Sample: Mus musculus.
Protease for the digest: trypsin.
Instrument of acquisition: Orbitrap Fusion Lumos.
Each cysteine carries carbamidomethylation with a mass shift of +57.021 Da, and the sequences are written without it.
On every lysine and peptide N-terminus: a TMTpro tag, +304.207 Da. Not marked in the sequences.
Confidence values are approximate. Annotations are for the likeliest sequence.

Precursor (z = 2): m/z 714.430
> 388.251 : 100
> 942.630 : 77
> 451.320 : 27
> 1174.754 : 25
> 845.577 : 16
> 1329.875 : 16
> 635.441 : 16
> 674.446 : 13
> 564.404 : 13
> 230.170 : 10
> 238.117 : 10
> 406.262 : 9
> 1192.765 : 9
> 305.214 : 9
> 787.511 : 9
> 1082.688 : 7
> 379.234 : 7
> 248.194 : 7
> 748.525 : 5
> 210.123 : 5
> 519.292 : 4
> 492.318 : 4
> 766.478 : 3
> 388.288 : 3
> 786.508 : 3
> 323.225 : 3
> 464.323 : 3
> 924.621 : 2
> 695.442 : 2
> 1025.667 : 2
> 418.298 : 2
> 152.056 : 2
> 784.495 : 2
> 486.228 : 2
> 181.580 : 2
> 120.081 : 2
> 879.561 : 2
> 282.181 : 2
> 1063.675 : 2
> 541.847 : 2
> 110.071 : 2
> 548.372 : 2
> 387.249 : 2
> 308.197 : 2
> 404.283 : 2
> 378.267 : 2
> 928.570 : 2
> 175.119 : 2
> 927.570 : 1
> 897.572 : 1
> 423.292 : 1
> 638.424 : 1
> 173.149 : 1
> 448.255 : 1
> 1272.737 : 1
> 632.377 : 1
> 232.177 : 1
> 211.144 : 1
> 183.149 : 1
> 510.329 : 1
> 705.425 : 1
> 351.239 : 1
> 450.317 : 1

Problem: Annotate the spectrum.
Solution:
| m/z | ion |
|---|---|
| 451.320 | y1 +K |
| 564.404 | y2 +I |
| 635.441 | y3 +A |
| 748.525 | y4 +L |
| 845.577 | y5 +P |
| 423.292 | y5^2 |
| 942.630 | y6 +P |
| 486.228 | b1 +T(ph) |
| 695.442 | b4-98 |
| 766.478 | b5-98 |
| 879.561 | b6-98 |
| 705.425 | precursor-18^2 |
| 282.181 | internal PLA |
| 308.197 | internal PPL |
| 379.234 | internal PPLA |
| 492.318 | internal PPLAI |
| 305.214 | intact tag |

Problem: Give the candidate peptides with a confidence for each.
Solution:
* T(ph)PPLAIK, 0.99

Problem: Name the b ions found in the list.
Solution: b1.

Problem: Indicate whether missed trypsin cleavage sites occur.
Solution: None were missed.